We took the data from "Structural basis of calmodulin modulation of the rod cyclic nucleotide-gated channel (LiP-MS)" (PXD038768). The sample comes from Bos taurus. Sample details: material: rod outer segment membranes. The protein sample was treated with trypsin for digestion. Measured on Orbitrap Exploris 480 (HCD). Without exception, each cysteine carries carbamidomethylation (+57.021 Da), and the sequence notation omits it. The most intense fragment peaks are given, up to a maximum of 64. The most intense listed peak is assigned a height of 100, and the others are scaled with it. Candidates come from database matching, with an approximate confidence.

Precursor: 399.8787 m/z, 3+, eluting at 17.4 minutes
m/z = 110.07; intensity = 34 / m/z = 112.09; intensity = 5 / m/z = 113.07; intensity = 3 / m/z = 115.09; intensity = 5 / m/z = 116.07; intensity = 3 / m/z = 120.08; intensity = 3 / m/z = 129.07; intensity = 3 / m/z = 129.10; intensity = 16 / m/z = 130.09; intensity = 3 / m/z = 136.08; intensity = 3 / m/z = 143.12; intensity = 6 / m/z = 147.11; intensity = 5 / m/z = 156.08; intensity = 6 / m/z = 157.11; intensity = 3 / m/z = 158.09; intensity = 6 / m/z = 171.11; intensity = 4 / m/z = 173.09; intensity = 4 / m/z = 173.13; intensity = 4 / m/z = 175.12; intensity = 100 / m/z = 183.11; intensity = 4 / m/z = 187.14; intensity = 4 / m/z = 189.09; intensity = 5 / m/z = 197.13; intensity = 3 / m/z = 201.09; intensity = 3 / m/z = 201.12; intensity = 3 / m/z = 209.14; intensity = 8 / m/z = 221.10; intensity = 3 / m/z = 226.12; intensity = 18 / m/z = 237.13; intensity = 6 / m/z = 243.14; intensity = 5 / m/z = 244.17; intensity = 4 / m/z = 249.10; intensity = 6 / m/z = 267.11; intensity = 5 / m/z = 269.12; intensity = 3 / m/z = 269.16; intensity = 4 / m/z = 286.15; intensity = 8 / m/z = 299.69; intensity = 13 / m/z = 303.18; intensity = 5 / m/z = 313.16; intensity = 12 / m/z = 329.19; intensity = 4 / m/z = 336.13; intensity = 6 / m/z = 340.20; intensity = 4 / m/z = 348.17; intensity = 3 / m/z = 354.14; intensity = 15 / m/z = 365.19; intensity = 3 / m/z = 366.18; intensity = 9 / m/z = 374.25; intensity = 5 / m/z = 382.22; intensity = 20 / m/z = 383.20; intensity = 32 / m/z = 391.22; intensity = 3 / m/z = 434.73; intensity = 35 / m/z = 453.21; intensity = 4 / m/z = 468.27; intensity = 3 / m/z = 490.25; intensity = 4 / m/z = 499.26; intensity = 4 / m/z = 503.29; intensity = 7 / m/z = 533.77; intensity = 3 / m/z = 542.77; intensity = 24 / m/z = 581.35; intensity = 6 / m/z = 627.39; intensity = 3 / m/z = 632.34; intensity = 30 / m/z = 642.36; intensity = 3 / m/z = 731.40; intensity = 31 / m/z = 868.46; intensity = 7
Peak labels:
m/z 110.07: H immonium
m/z 112.09: R-NH3 immonium
m/z 157.11: y1-H2O
m/z 158.09: y1-NH3
m/z 173.09: int EA-CO
m/z 173.13: a2
m/z 175.12: y1
m/z 183.11: b2-H2O
m/z 201.09: int EA
m/z 201.12: b2
m/z 209.14: int HV-CO
m/z 237.13: int HV
m/z 243.14: y4-H2O++
m/z 249.10: int EH-H2O
m/z 267.11: int EH
m/z 336.13: int SEH-H2O
m/z 348.17: int EHV-H2O
m/z 354.14: int SEH
m/z 366.18: int EHV
m/z 374.25: y3
m/z 434.73: y7++
m/z 453.21: int SEHV
m/z 490.25: y8-H2O++
m/z 499.26: y8++
m/z 503.29: y4
m/z 533.77: y9-H2O++
m/z 542.77: y9++
m/z 632.34: y5
m/z 731.40: y6
m/z 868.46: y7
Suggested sequence: ISEHVEEAKR (99%)
Mods: none
Formula: C50H84N16O18
Theoretical neutral mass: 1196.6149 Da
Precursor mass error: -0.6 ppm
Matched intensity: 63%
Bonds covered: 8 of 9
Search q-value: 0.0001
From protein: Syntaxin-3 (STX3, A0AAA9TUV7)
Observed mass: 1196.614 Da